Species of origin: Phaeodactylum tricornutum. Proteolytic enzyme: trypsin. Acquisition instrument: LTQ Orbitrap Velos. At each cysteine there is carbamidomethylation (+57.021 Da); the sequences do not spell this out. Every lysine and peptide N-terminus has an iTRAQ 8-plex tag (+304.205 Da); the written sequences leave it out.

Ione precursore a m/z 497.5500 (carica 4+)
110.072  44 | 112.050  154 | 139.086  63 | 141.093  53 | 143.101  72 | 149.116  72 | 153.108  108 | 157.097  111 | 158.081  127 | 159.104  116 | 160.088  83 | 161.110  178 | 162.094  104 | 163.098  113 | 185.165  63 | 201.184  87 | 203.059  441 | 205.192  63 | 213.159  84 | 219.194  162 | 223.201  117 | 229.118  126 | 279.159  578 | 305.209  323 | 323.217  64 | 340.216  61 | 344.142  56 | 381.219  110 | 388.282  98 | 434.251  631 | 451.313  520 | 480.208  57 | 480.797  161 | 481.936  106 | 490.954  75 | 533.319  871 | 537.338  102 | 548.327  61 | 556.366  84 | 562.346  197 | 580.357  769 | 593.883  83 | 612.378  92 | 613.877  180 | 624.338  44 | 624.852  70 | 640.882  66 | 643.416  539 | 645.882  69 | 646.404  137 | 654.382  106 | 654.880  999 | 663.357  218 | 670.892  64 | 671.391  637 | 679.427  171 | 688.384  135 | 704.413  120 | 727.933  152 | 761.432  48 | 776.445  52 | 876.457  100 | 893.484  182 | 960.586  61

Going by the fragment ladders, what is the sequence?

With a charge of 4+, the precursor at m/z 497.5500 amounts to 1986.171 Da as a neutral molecule.

Stepping through the y ions from the C-terminus, beginning from water plus a proton (19.018):
y1 451.313: +432.295 = K(+304.21)
y2 580.357: +129.044 = E
y3 679.427: +99.070 = V
Beyond the last y ion, up to the whole peptide (MH+): 1307.75 = an unassigned stretch

b ions, from the N-terminus, starting at a proton (1.007):
b1 434.251: +433.244 = E with the terminal +304.21
b2 533.319: +99.068 = V
b3 646.404: +113.085 = L/I
b4 761.432: +115.028 = D
b5 876.457: +115.025 = D

From b 876.457, y 679.427 and the neutral mass: 432.30 = K(+304.21)

EVLDDKVEK, calculated mass 1986.177 Da, is the peptide that was matched. These steps cannot tell L from I.

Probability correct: 99%
Peak annotations: internal VL-28 = 185.165, internal VL = 213.159, internal LD = 229.118, tag ion = 305.209, y3^2 = 340.216, internal LDD = 344.142, b1 = 434.251, y1 = 451.313, b2 = 533.319, internal DK = 548.327, y4^2 = 556.366, y2-18 = 562.346, y2 = 580.357, y5^2 = 613.877, b6-18^2 = 645.882, b3 = 646.404, b6^2 = 654.880, internal DDK = 663.357, y6^2 = 671.391, y3 = 679.427, b7^2 = 704.413, y7^2 = 727.933, b4 = 761.432, internal LDDK = 776.445, b5 = 876.457